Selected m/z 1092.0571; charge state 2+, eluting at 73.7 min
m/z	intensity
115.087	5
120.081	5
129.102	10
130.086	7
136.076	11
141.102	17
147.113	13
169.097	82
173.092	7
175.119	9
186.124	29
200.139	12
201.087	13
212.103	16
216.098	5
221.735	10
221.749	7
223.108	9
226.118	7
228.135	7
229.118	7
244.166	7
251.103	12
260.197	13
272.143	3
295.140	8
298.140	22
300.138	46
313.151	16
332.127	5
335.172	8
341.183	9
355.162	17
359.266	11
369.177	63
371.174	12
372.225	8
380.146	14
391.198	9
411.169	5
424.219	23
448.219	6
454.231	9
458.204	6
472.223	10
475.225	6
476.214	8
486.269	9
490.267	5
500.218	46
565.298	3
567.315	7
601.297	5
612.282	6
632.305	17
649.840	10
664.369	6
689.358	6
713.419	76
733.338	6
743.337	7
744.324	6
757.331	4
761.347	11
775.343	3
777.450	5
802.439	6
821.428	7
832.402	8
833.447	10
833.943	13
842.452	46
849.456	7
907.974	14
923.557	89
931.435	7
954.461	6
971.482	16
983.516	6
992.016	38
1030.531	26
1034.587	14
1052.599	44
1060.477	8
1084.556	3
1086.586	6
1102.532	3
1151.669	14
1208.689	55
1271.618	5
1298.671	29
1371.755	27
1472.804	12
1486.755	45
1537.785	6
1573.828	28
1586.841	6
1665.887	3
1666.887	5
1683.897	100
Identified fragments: y(1) (147.113), y(2) (260.197), y(3) (359.266), y(6) (713.419), y(8) (923.557), y(9) (1052.599), y(10) (1151.669), y(11) (1208.689), y(12) (1371.755), y(13) (1472.804), y(14) (1586.841), y(15) (1683.897), y(15)++ (842.452), y(16)++ (907.974), y(18)++ (992.016), b(2) (201.087), b(3) (298.140), b(4) (369.177), b(5) (500.218), y(1)-H2O (129.102), y(1)-NH3 (130.086), y(9)-H2O (1034.587), y(15)-H2O (1665.887), y(15)-H2O++ (833.447), y(15)-NH3++ (833.943), a(2) (173.092), a(4) (341.183), a(5) (472.223), PA-CO internal (141.102), PA internal (169.097), PN internal (212.103), NT internal (216.098), PQ internal (226.118), VE internal (229.118), PNT-H2O internal (295.140), PAM internal (300.138), PNT internal (313.151), PQE internal (355.162), PQEV internal (454.231), PNTY internal (476.214), PLPQE internal (565.298), PQEVL internal (567.315), PAMPNT internal (612.282), PNTYGV internal (632.305), PLPQEV internal (664.369), imm(Y) (136.076), y(15)-H2O isotope (1666.887)
Putative peptide: AEPAMPNTYGVEPLPQEVLK
Probability correct: 0.99
PTMs: none
Formula: C98H155N23O31S
Theoretical neutral mass: 2182.0980 Da
Mass error: +0.8 ppm
Backbone bonds with an ion: 15 of 19
Protein: DNA replication licensing factor MCM2 (MCM2, P49736)
Protein positions: 702-721
Neutral mass: 2182.100 Da
Order not shown by the fragments: A1-E2, P13-L14, P15-E17

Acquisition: Sample species: Homo sapiens. Tandem mass spectra were obtained by HCD.